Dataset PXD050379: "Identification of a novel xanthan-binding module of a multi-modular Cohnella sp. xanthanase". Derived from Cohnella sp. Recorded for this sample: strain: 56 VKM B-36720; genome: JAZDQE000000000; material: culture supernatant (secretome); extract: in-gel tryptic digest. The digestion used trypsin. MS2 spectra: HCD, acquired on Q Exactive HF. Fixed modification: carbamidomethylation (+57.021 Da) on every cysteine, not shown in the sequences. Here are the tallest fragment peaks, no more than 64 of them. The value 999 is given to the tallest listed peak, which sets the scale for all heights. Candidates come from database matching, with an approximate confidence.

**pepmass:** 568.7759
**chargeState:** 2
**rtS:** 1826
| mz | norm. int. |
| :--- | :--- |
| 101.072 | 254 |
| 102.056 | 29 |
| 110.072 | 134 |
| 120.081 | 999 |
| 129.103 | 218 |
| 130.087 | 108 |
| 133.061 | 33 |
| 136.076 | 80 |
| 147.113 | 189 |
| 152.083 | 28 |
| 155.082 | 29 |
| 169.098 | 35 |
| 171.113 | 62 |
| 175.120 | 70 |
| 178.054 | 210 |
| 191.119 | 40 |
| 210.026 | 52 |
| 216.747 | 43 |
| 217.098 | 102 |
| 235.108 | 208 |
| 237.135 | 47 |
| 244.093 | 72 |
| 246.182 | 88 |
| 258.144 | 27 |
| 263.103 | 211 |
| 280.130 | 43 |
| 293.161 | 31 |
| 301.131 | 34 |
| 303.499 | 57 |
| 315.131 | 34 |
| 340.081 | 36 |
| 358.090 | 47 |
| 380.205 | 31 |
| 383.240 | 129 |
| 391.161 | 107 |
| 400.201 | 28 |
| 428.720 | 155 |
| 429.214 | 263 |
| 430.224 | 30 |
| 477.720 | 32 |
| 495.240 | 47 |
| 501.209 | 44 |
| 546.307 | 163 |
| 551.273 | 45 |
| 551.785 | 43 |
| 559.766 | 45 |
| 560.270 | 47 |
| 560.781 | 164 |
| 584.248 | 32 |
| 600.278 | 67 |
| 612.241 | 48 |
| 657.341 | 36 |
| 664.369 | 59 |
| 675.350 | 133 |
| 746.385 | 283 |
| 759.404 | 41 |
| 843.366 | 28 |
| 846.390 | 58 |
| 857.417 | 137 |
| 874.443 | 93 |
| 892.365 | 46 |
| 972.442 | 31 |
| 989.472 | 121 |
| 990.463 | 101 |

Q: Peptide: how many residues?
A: Peptide length = 9 residues.

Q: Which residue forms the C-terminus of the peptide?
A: K, that is, lysine.

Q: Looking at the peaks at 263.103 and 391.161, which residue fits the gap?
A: The gap is 128.058, which matches glutamine (Q), residue mass 128.059.

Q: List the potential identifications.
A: FDQAEYHVK
ID confidence: secure, 99%

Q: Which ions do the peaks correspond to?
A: 101.072 -> imm. Q; 102.056 -> imm. E; 110.072 -> imm. H; 120.081 -> imm. F; 129.103 -> y1-H2O; 130.087 -> y1-NH3; 136.076 -> imm. Y; 147.113 -> y1; 235.108 -> a2; 237.135 -> internal-HV; 244.093 -> internal-DQ; 246.182 -> y2; 263.103 -> b2; 301.131 -> internal-YH; 315.131 -> internal-DQA; 383.240 -> y3; 391.161 -> b3; 400.201 -> internal-YHV; 428.720 -> y7-H2O^2; 429.214 -> y7-NH3^2; 495.240 -> y8^2; 501.209 -> internal-AEYH; 546.307 -> y4; 559.766 -> precursor-H2O^2; 560.270 -> precursor-H2O^2+i; 657.341 -> y5-H2O; 675.350 -> y5; 746.385 -> y6; 857.417 -> y7-NH3; 874.443 -> y7; 972.442 -> y8-NH3; 989.472 -> y8

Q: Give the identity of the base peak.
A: m/z 120.081 is identified as imm. F, representing the immonium ion of phenylalanine.

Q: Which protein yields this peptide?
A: Cytochrome C oxidase subunit II (KB449_17535, A0ABT6TJ86, Cohnella hashimotonis), residues 54 to 62.

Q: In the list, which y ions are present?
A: y1, y2, y3, y4, y5, y6, y7 and y8.

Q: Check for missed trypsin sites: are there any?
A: None.